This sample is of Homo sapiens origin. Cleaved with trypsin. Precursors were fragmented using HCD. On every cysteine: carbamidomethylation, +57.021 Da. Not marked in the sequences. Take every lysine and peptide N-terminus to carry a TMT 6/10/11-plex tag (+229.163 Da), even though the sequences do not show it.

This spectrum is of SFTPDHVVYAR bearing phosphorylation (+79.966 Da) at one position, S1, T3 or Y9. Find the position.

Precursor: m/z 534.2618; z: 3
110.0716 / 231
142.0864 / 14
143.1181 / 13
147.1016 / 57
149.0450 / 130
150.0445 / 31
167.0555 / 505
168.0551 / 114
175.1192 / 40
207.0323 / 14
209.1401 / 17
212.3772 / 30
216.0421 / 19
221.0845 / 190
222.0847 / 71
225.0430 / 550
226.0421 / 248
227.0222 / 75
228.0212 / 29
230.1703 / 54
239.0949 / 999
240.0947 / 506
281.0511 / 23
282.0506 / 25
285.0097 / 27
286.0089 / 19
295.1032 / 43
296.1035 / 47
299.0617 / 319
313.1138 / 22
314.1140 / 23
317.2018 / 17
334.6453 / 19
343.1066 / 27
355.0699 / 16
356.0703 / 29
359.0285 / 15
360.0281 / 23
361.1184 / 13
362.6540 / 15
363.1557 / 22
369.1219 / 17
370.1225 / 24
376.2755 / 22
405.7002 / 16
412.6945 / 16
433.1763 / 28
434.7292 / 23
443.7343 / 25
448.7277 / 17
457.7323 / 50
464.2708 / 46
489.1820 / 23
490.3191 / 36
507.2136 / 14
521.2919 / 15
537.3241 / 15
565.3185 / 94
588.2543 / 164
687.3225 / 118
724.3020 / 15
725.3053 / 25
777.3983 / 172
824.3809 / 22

y4 at 588.2543, y5 at 687.3225 and b5 at 777.3983 can be matched with the modification on Y9, but not with it on T3. The assignment to Y9 agrees with y4 at 588.2543, y5 at 687.3225 and b5 at 777.3983, while the assignment to S1 does not. The site of modification is Y9; the peptide is SFTPDHVVY[Phospho]AR.

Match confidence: 0.99
Assignments: 110.0716 = imm(H); 777.3983 = b5; 588.2543 = y4; 687.3225 = y5; 565.3185 = b3; 230.1703 = cleaved tag; 457.7323 = b6^2; 464.2708 = b2; 175.1192 = y1; 489.1820 = y3; 824.3809 = y6; 216.0421 = imm(Y(ph)); 448.7277 = b6-18^2; 317.2018 = b1; 412.6945 = y6^2; 537.3241 = a3